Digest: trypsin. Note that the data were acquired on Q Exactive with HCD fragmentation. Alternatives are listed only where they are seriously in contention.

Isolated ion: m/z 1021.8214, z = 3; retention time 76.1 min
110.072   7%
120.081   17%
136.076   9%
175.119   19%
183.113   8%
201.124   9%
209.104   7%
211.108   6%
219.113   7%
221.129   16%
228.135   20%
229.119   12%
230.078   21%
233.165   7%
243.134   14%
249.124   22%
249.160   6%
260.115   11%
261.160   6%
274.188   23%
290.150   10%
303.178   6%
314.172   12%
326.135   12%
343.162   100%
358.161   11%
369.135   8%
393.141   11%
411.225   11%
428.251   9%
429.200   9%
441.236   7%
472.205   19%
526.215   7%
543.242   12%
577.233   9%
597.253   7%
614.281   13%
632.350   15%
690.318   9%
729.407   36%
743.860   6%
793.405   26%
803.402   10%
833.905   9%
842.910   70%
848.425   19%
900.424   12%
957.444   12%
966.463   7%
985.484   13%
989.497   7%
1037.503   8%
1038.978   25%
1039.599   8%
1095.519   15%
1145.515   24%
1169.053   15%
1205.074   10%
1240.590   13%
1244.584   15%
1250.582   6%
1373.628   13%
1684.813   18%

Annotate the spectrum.
  175.119 y1
  303.178 y2
  632.350 y4
  848.425 y6
  985.484 y7
  1145.515 y8
  1244.584 y9
  1373.628 y10
  743.860 y11²⁺
  1684.813 y13
  842.910 y13²⁺
  900.424 y14²⁺
  957.444 y15²⁺
  1038.978 y16²⁺
  1095.519 y17²⁺
  1169.053 y18²⁺
  228.135 b2
  343.162 b3
  614.281 y9-NH3²⁺
  833.905 y13-H2O²⁺
  211.108 b2-NH3
  326.135 b3-NH3
  201.124 internal-DL-CO
  219.113 internal-AF
  229.119 internal-DL
  230.078 internal-ND
  233.165 internal-FI-CO
  243.134 internal-LE
  261.160 internal-FI
  290.150 internal-AAF
  314.172 internal-LEA
  358.161 internal-DLE
  393.141 internal-YND
  429.200 internal-DLEA
  441.236 internal-PTLE
  472.205 internal-NDLE
  110.072 immonium H
  120.081 immonium F
  136.076 immonium Y

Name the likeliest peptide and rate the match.
INDLEAAFIYNDPTLEVC[Carbamidomethyl]HSESK[GG]QR
Confidence: almost certain, 99%
Close rivals: -

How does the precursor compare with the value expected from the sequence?
A theoretical m/z of 1021.8207 puts the error at +0.7 ppm.

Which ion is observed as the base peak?
m/z 343.162 corresponds to b3, i.e. the first 3 residues (IND), charge 1+.